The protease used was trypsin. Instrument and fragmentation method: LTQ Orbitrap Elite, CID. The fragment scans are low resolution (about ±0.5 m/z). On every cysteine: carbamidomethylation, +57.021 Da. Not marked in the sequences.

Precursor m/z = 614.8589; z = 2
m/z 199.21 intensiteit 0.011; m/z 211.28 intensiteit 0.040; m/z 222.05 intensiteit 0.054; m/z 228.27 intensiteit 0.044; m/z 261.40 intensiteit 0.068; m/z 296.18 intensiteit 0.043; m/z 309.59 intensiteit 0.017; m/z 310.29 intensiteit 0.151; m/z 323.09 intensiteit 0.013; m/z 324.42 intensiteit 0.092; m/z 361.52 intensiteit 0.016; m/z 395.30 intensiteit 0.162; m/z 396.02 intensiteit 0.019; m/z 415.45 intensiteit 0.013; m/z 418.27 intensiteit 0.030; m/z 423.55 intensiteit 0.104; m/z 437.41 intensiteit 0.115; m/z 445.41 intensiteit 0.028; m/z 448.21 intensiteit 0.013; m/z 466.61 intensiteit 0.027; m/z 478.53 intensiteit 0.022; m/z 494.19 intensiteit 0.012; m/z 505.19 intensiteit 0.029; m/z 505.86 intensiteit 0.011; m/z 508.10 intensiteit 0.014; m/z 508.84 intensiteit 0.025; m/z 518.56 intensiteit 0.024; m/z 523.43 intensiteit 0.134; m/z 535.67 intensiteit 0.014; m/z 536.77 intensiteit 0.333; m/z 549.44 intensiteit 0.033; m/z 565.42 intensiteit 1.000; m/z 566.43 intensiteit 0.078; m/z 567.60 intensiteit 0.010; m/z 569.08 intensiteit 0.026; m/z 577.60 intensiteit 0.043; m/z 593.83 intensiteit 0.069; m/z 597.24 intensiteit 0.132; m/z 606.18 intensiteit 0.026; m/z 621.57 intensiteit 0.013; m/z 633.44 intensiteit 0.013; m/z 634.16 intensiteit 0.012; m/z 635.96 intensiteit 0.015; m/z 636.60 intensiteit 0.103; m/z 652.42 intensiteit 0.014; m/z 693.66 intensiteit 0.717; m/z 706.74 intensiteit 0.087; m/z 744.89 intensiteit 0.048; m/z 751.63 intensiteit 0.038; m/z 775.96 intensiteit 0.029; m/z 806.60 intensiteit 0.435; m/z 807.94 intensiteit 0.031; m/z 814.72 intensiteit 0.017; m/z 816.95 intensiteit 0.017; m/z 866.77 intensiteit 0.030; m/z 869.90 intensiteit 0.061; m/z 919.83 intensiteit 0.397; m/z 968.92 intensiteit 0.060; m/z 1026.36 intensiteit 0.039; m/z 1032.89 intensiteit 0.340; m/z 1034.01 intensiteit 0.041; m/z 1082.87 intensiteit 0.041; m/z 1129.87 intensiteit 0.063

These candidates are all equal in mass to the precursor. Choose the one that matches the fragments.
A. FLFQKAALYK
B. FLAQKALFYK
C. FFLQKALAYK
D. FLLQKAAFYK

It is A, FLFQKAALYK. Matched b and y ions stand at 11 for A, 5 for B, 7 for C and 5 for D.

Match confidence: 0.95
Fragment assignments:
- 261.40: b2+
- 310.29: y2+
- 423.55: y3+
- 518.56: b4-H2O+
- 536.77: b4+
- 565.42: y5+
- 566.43: y5+ iso1
- 606.18: precursor-H2O++
- 636.60: a5+
- 693.66: y6+
- 806.60: b7+
- 919.83: b8+
- 968.92: y8+
- 1082.87: b9+